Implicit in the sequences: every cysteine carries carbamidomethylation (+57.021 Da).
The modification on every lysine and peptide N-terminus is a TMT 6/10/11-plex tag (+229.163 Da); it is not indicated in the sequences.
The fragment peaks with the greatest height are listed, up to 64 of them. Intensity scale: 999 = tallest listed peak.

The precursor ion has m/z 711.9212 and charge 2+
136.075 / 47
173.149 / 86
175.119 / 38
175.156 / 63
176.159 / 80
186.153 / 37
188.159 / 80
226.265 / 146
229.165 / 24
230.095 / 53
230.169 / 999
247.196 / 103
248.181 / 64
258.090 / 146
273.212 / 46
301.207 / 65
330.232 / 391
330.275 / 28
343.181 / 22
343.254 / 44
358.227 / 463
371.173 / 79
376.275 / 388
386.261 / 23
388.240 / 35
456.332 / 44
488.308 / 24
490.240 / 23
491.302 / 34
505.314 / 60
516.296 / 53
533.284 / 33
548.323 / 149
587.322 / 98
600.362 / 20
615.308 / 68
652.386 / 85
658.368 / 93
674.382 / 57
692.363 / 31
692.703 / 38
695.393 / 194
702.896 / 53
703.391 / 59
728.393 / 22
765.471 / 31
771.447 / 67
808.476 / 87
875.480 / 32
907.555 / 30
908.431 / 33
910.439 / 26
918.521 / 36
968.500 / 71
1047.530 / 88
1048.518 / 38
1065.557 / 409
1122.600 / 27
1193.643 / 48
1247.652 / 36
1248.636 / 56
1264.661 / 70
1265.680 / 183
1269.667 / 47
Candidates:
* ASQAALFEK (prob. 99%)
PTMs: only the fixed ones | Error: -0.4 ppm | Backbone bonds with an ion: 7 of 8 | From protein: Coiled-coil domain-containing protein 102A (CCDC102A, Q96A19) | Protein positions: 406-414 | Taxon: Homo sapiens | Measured neutral mass: 1421.828 Da | Stretches of unproven order: none
Identified fragments: y1+ 376.275; y2+ 505.314; y3+ 652.386; y4+ 765.471; y6+ 907.555; b1+ 301.207; b2+ 388.240; b3+ 516.296; b5+ 658.368; b6+ 771.447; b7+ 918.521; a1+ 273.212; a3+ 488.308; cleaved tag 230.169

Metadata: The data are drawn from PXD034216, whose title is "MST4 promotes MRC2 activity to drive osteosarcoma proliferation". The specimen is from Homo sapiens. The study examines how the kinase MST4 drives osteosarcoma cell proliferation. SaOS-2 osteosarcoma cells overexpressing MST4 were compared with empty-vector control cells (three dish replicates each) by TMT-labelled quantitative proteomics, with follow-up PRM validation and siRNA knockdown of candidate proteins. Recorded for this sample: strain: SaOS-2; material: osteosarcoma cells; tmt mix: MST4 overexpression and empty vector control, three replicates each. Protein digestion was performed with trypsin. Acquired on Orbitrap Fusion with HCD.